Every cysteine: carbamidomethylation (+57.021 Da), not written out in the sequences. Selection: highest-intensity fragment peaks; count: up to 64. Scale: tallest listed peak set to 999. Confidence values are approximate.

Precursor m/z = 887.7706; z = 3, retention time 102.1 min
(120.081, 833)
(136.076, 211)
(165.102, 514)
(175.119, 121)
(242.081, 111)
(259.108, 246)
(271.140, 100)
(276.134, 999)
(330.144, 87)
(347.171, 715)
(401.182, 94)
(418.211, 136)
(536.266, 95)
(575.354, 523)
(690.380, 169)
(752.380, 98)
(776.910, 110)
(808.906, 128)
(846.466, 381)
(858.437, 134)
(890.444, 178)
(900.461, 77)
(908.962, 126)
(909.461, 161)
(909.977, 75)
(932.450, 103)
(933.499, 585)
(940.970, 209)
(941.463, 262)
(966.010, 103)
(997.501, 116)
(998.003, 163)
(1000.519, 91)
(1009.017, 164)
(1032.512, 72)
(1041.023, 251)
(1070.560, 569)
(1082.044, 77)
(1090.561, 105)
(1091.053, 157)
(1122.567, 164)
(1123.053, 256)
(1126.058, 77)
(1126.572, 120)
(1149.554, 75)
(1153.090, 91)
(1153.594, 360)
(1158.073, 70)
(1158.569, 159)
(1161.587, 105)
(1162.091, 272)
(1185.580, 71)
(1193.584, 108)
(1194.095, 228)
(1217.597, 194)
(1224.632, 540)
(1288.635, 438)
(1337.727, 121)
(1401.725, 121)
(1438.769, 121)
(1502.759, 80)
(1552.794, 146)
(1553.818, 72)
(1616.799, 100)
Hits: {"FQAAYSLTYNTIAM[+15.9949]HSGVDTSVLR": "99%"}
Modifications: oxidation on M14
Elemental formula: C117H181N31O38S
Monoisotopic mass: 2660.2905 Da
Bond coverage: 18 of 23
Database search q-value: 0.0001
Protein match: Sestrin-2 (SESN2, P58004)
Organism: Homo sapiens
Precursor neutral mass: 2660.290 Da
Explained peaks:
- imm F, 120.081
- imm Y, 136.076
- y1, 175.119
- b2-NH3, 259.108
- internal-QAA, 271.140
- b2, 276.134
- b3-NH3, 330.144
- b3, 347.171
- b4-NH3, 401.182
- b4, 418.211
- y5, 575.354
- y6, 690.380
- y15-CH4SO²⁺, 776.910
- y15²⁺, 808.906
- y8, 846.466
- y16-CH4SO²⁺, 858.437
- y16²⁺, 890.444
- y17-CH4SO²⁺, 908.962
- y17-CH4SO²⁺+i, 909.461
- y17-NH3²⁺, 932.450
- y9, 933.499
- y17²⁺, 940.970
- y17²⁺+i, 941.463
- y18²⁺, 997.501
- y18²⁺+i, 998.003
- y19-CH4SO²⁺, 1009.017
- y19-NH3²⁺, 1032.512
- y19²⁺, 1041.023
- y10, 1070.560
- y20-CH4SO²⁺, 1090.561
- y20-CH4SO²⁺+i, 1091.053
- y20²⁺, 1122.567
- y21-NH3²⁺, 1149.554
- y11-CH4SO, 1153.594
- y21²⁺, 1158.073
- y21²⁺+i, 1158.569
- y22-CH4SO²⁺, 1161.587
- y22-CH4SO²⁺+i, 1162.091
- y22²⁺, 1193.584
- y22²⁺+i, 1194.095
- y11, 1217.597
- y12-CH4SO, 1224.632
- y12, 1288.635
- y13-CH4SO, 1337.727
- y13, 1401.725
- y14-CH4SO, 1438.769
- y14, 1502.759
- y15, 1616.799

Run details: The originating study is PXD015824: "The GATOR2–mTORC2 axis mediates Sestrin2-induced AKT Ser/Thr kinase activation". Organism of origin: Homo sapiens. Cleaved with trypsin. MS instrument: Orbitrap Fusion | fragmentation: HCD.